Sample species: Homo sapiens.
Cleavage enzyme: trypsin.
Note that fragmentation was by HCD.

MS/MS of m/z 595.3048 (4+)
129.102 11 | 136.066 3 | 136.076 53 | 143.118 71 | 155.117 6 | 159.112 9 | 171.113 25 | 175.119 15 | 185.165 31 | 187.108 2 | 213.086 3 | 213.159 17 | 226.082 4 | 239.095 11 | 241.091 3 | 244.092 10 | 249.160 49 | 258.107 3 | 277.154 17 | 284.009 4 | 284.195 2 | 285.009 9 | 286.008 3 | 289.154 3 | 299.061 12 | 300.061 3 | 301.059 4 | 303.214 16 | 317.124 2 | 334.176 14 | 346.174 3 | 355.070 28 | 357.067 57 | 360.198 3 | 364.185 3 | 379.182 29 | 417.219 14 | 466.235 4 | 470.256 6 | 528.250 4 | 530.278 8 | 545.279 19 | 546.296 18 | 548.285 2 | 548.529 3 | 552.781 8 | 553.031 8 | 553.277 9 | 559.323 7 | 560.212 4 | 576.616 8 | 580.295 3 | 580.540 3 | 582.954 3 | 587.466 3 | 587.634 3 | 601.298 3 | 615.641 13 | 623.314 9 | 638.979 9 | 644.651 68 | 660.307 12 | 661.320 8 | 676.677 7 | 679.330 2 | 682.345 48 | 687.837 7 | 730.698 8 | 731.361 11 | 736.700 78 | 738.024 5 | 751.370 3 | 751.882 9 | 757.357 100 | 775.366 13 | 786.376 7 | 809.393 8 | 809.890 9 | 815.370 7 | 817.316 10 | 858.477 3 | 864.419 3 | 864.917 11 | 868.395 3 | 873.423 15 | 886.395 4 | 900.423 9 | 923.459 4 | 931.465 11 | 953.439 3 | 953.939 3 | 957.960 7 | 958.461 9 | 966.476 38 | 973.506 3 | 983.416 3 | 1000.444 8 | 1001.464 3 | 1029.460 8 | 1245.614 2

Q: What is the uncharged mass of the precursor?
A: In daltons, 2377.190, from (m/z − 1.00728) × 4.

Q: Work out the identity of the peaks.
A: y1 = 175.119 | y2 = 303.214 | y5 = 546.296 | y6 = 661.320 | y7 = 775.366 | y9 = 931.465 | y9++ = 466.235 | y10++ = 530.278 | y12 = 1245.614 | y12++ = 623.314 | y13++ = 687.837 | y14++ = 751.882 | y15++ = 809.393 | y16++ = 873.423 | y17+++ = 615.641 | y18++ = 966.476 | y18+++ = 644.651 | y19+++ = 682.345 | y20+++ = 736.700 | y20++++ = 552.781 | b2 = 171.113 | b3 = 334.176 | y7-H2O = 757.357 | y7-H2O++ = 379.182 | y16-H2O++ = 864.419 | y16-NH3++ = 864.917 | y18-NH3++ = 957.960 | a2 = 143.118 | int. SV-CO = 159.112 | int. SV = 187.108 | int. QD = 244.092 | int. YI-CO = 249.160 | int. YI = 277.154 | int. YIS-H2O = 346.174 | int. YIS = 364.185 | imm(Y) = 136.076 | y20++++ isotope = 553.031 | y20++++ 2nd isotope = 553.277 | y15++ isotope = 809.890 | y18-NH3++ isotope = 958.461

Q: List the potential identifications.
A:
1. AVYISVQDKEGEKGVNN(+0.98)GGEKR (prob. 98%)